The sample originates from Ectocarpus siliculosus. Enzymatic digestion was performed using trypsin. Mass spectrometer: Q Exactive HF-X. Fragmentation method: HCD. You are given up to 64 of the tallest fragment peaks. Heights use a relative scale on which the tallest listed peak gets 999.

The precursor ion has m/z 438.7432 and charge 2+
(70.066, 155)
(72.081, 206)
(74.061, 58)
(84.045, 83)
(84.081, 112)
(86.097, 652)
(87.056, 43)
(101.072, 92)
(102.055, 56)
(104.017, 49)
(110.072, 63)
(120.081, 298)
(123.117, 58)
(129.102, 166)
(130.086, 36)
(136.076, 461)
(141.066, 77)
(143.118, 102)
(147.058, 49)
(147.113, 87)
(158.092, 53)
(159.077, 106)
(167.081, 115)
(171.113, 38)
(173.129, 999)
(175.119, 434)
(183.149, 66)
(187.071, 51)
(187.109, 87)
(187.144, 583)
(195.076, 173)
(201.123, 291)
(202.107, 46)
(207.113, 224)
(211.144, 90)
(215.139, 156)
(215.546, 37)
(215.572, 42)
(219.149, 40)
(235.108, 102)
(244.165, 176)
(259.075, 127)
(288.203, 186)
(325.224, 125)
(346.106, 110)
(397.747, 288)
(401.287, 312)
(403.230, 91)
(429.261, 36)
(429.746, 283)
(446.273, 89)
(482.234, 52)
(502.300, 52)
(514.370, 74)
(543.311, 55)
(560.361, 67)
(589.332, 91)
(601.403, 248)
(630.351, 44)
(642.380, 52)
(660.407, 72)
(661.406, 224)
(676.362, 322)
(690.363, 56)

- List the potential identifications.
  SLSSVLDR [very strong, 99%]

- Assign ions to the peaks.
  175.119  y1
403.230  y3
502.300  y4
589.332  y5
676.362  y6
201.123  b2
158.092  y1-17
173.129  a2
72.081  imm V
86.097  imm L/I